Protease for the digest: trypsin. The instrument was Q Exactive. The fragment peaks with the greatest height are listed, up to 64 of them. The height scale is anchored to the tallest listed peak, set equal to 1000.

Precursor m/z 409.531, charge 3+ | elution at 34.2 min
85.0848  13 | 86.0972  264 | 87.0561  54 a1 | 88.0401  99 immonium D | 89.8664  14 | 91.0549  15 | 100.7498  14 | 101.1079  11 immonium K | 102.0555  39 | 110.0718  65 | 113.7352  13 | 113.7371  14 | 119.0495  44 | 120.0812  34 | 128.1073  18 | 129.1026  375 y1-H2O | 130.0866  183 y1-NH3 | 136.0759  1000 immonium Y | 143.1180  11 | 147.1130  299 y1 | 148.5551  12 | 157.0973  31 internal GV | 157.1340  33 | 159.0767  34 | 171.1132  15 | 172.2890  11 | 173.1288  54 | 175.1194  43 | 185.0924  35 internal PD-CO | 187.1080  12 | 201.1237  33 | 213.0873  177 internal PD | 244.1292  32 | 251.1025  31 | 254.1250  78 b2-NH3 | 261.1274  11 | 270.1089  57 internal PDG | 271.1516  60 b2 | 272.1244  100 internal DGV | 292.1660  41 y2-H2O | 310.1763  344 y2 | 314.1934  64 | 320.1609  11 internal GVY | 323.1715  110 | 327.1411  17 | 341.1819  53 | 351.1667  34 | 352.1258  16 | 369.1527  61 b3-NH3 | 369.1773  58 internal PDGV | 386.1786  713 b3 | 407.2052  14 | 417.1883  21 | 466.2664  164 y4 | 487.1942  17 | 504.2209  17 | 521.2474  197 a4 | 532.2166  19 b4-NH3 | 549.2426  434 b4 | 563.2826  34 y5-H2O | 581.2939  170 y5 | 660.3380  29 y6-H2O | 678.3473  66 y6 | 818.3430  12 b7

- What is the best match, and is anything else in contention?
  #1 NRDYPDGVYK: confident

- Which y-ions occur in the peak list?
  y1, y2, y4, y5 and y6.

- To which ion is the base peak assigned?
  Ion immonium Y is the peak at m/z 136.0759: the immonium ion of tyrosine.

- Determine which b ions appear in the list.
  b2, b3, b4 and b7.

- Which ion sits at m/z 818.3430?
  m/z 818.3430: b7, the first 7 residues (NRDYPDG), charge 1+.